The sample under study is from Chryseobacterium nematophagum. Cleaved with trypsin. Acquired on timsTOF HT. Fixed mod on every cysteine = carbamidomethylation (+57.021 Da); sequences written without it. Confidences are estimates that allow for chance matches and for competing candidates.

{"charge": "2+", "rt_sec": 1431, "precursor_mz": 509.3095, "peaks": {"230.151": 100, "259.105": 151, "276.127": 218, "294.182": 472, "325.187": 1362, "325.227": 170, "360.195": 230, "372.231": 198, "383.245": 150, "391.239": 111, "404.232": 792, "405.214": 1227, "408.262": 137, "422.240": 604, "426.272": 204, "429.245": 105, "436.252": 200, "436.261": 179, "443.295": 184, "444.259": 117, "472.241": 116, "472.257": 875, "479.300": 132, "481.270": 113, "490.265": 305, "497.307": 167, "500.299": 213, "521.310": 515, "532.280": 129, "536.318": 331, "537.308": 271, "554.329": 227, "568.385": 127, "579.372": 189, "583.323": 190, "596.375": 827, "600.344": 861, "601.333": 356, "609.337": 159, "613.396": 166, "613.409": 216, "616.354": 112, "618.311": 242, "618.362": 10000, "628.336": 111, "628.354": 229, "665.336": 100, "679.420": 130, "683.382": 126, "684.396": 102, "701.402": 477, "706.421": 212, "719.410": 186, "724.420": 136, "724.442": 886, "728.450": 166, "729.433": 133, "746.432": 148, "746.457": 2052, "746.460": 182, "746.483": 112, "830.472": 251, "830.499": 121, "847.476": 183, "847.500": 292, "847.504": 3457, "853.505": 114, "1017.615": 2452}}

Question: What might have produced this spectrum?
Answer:
#1 GITKPVQFK (99%)

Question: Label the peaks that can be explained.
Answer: {"int(TK)": 230.151, "y2+": 294.182, "int(PVQ)": 325.187, "y3-H2O+": 404.232, "y3-NH3+": 405.214, "y3+": 422.240, "int(TKPV)": 426.272, "b8++": 436.252, "int(PVQF)": 472.257, "b5-H2O+": 479.300, "b5+": 497.307, "parent-H2O++": 500.299, "y4+": 521.310, "a6+": 568.385, "b6+": 596.375, "y5-NH3+": 601.333, "y5+": 618.362, "b7-H2O+": 706.421, "b7+": 724.442, "y6-NH3+": 729.433, "y6+": 746.457, "y7-NH3+": 830.472, "y7+": 847.504, "b8-H2O+": 853.505, "parent+": 1017.615}

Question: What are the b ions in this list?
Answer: b5, b6, b7 and b8.